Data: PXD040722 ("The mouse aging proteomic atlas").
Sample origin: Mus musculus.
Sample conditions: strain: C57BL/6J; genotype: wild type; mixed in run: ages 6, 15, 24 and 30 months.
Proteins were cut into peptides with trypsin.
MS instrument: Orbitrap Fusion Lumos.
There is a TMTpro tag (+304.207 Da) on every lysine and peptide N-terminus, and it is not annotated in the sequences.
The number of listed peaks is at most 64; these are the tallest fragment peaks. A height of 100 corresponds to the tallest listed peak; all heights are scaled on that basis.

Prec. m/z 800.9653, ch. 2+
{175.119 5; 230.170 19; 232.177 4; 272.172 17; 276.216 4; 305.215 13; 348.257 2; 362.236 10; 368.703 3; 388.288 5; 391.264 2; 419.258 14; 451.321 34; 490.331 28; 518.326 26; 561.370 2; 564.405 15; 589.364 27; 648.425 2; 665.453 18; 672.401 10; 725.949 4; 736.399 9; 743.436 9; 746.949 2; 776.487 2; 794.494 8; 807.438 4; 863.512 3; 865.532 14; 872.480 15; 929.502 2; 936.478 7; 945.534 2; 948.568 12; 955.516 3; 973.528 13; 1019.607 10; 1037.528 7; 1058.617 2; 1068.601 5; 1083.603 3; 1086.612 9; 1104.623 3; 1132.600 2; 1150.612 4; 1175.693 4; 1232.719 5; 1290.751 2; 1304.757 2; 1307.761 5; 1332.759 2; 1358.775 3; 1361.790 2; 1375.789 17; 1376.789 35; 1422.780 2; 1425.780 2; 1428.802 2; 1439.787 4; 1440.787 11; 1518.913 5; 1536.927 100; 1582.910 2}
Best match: GGVAM[Oxidation]AETLK
P(correct): 0.99
Formula: C57[13C]14H123N13[15N]4O21S; Error: +0.6 ppm; Intensity explained: 54%; Bonds covered: 9 of 9; Protein match: Ran GTPase-activating protein 1 (Rangap1, P46061); Neutral mass: 1599.916 Da; Order not shown by the fragments: none
Assigned peaks: y1 (451.321) | y2 (564.405) | y3 (665.453) | y4 (794.494) | y5 (865.532) | y7 (1083.603) | b1 (362.236) | b2 (419.258) | b3 (518.326) | b4 (589.364) | b5 (736.399) | b6 (807.438) | b7 (936.478) | b8 (1037.528) | b9 (1150.612) | y3-NH3 (648.425) | y4-H2O (776.487) | y6-CH4SO (948.568) | y7-CH4SO (1019.607) | y9-CH4SO (1175.693) | b5-CH4SO (672.401) | b6-CH4SO (743.436) | b7-CH4SO (872.480) | b8-CH4SO (973.528) | b9-CH4SO (1086.612) | b9-H2O (1132.600) | a2 (391.264) | a3 (490.331) | a4 (561.370) | cleaved tag (305.215)